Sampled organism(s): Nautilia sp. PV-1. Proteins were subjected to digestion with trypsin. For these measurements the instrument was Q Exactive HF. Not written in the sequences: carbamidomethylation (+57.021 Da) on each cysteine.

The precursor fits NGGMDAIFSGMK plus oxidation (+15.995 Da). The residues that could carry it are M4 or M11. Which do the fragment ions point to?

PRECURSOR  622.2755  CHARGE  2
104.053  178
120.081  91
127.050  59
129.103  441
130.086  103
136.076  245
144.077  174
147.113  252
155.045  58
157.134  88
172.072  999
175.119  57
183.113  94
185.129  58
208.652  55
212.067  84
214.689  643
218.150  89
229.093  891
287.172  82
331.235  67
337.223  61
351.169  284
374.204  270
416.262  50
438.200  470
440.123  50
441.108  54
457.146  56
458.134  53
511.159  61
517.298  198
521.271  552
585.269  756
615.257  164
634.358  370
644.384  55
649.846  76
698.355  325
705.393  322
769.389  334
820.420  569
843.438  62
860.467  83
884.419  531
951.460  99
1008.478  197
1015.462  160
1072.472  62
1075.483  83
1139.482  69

There is a fit between y4 at 438.200, y5 at 585.269 and y8 at 884.419 and M11, and none between y4 at 438.200, y5 at 585.269 and y8 at 884.419 and M4. The modification is on M11: NGGMDAIFSGM(ox)K.

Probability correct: 0.99
Assignments: {"104.053": "imm M", "120.081": "imm F", "129.103": "y1-H2O", "130.086": "y1-NH3", "144.077": "a2", "147.113": "y1", "155.045": "b2-NH3", "157.134": "internal AI-CO", "172.072": "b2", "185.129": "internal AI", "212.067": "b3-NH3", "229.093": "b3", "287.172": "y3-CH4SO", "351.169": "y3", "374.204": "y4-CH4SO", "438.200": "y4", "457.146": "b5-H2O", "458.134": "b5-NH3", "521.271": "y5-CH4SO", "585.269": "y5", "634.358": "y6-CH4SO", "698.355": "y6", "705.393": "y7-CH4SO", "769.389": "y7", "820.420": "y8-CH4SO", "884.419": "y8", "951.460": "y9-CH4SO", "1008.478": "y10-CH4SO", "1015.462": "y9", "1072.472": "y10"}